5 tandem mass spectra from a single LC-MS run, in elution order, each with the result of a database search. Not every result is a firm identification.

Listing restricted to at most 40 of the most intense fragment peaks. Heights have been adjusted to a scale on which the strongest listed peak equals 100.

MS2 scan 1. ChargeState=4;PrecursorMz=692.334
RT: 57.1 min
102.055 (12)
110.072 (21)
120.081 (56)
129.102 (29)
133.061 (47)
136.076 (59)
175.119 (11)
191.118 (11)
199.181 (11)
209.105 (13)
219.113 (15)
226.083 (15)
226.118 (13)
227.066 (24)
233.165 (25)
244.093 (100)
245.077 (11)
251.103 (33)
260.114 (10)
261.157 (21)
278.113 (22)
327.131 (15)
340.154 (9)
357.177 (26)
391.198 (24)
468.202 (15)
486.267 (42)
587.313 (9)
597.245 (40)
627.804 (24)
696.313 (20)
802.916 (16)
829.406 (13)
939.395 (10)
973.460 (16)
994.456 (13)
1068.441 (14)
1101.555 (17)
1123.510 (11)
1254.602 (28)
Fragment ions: [(102.055, "immonium E"), (110.072, "immonium H"), (120.081, "immonium F"), (129.102, "y1-H2O"), (136.076, "immonium Y"), (209.105, "b2"), (327.131, "internal-PND"), (357.177, "internal-EVQ"), (468.202, "b4"), (597.245, "b5"), (627.804, "y10++"), (696.313, "b6"), (829.406, "y6"), (939.395, "b8"), (1068.441, "b9"), (1254.602, "y10")]
Interpretation: HAC(+57.02)VEVQDEIAFIPNDVYFEKDK (confidence 0.90)

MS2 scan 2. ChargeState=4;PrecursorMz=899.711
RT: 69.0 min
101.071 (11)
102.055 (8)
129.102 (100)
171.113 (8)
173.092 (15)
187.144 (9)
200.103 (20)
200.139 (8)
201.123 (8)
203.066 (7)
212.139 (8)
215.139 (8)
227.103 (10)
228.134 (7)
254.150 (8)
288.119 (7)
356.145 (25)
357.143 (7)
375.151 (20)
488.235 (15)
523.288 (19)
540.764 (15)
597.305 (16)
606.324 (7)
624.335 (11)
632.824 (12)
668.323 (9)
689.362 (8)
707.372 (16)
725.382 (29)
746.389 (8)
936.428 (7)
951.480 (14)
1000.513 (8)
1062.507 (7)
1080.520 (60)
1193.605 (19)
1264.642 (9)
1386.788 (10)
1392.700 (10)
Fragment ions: [(101.071, "a2"), (102.055, "immonium E"), (200.139, "a3"), (228.134, "b3"), (540.764, "y9++"), (597.305, "y10++"), (632.824, "y11++"), (725.382, "y6"), (951.480, "y8"), (1062.507, "y9-H2O"), (1080.520, "y9"), (1193.605, "y10"), (1264.642, "y11"), (1392.700, "y12")]
Interpretation: GAVGC(+57.02)RLQRRVPANYADGVYQALEEPQ(+0.98)LPNPR (confidence 0.50); or GAVGC(+57.02)RLQRRVPANYADGVYQALEEPQLPN(+0.98)PR (confidence 0.10); or none of these (confidence 0.40)

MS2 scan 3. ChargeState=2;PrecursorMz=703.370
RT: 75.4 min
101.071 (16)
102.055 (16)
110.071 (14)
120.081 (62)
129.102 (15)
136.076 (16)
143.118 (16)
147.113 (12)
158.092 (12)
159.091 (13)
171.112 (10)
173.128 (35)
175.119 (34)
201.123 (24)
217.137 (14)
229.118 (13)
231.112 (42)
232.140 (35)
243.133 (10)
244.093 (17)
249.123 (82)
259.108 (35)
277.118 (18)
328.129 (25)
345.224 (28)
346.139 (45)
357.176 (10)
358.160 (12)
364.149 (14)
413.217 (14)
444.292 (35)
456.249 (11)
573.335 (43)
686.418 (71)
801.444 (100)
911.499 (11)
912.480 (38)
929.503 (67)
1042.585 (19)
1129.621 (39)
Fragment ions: [(101.071, "immonium Q"), (102.055, "a1"), (120.081, "immonium F"), (143.118, "internal-LG-CO"), (158.092, "y1-NH3"), (171.112, "internal-LG"), (173.128, "internal-SL-CO"), (175.119, "y1"), (201.123, "internal-SL"), (229.118, "internal-DI"), (232.140, "y2"), (243.133, "internal-IE"), (244.093, "internal-QD"), (249.123, "a2"), (259.108, "b2-H2O"), (277.118, "b2"), (345.224, "y3"), (346.139, "b3-H2O"), (357.176, "internal-LQD"), (358.160, "internal-DIE"), (364.149, "b3"), (444.292, "y4"), (456.249, "y8-H2O++"), (573.335, "y5"), (686.418, "y6"), (801.444, "y7"), (911.499, "y8-H2O"), (912.480, "y8-NH3"), (929.503, "y8"), (1042.585, "y9"), (1129.621, "y10")]
Interpretation: EFSLQDIEVLGR (confidence 0.99)

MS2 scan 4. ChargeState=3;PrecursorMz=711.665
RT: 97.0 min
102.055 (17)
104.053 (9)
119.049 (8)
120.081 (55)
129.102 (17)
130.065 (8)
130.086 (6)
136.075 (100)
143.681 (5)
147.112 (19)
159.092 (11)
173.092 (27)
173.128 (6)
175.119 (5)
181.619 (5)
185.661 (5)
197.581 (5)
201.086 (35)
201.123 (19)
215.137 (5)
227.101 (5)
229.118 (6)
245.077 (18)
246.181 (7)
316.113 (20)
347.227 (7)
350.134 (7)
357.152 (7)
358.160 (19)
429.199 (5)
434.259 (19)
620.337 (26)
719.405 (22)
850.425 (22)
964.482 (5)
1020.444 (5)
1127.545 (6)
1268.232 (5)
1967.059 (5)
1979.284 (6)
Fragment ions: [(102.055, "immonium E"), (104.053, "immonium M"), (129.102, "y1-H2O"), (130.086, "y1-NH3"), (136.075, "immonium Y"), (147.112, "y1"), (159.092, "immonium W"), (173.092, "a2"), (173.128, "internal-TV-CO"), (201.086, "b2"), (201.123, "internal-TV"), (229.118, "internal-LD"), (245.077, "internal-DE"), (246.181, "y2"), (316.113, "internal-DEA"), (347.227, "y3"), (350.134, "internal-AYD"), (358.160, "internal-ELD"), (429.199, "b4"), (434.259, "y4"), (620.337, "y5"), (719.405, "y6"), (964.482, "y8"), (1127.545, "y9")]
Interpretation: AELDEAYDVYNMVWSTVK (confidence 0.98)

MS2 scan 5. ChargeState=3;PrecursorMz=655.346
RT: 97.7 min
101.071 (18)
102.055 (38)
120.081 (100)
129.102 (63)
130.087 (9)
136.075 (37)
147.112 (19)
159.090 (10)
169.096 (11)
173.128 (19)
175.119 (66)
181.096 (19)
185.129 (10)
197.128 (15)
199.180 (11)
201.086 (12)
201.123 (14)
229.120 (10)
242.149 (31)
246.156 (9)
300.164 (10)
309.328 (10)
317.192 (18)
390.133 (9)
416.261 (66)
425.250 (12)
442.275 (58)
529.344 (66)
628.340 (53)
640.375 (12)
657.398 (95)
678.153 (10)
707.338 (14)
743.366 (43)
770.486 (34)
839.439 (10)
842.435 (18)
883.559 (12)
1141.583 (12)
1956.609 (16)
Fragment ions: [(101.071, "immonium Q"), (102.055, "immonium E"), (175.119, "y1"), (242.149, "internal-AGL"), (246.156, "y2"), (300.164, "y3-NH3"), (317.192, "y3"), (416.261, "y4"), (529.344, "y5"), (640.375, "y6-NH3"), (657.398, "y6"), (770.486, "y7")]
Interpretation: TTMAGLTM(+15.99)EELIQLVAAR (confidence 0.55); or TTM(+15.99)AGLTMEELIQLVAAR (confidence 0.35)

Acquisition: Taxonomy: Homo sapiens. SW480 cells treated with KP1537; cytoplasmic protein fraction isolated, digested and analysed by shotgun LC-MS/MS on a Q Exactive. The sample: strain: SW480; material: colon carcinoma cells; treatment: KP1537; extract: cytoplasmic fraction; method: shotgun LC-MS/MS, Q Exactive. Proteolytic enzyme: trypsin. Spectra were acquired by HCD fragmentation.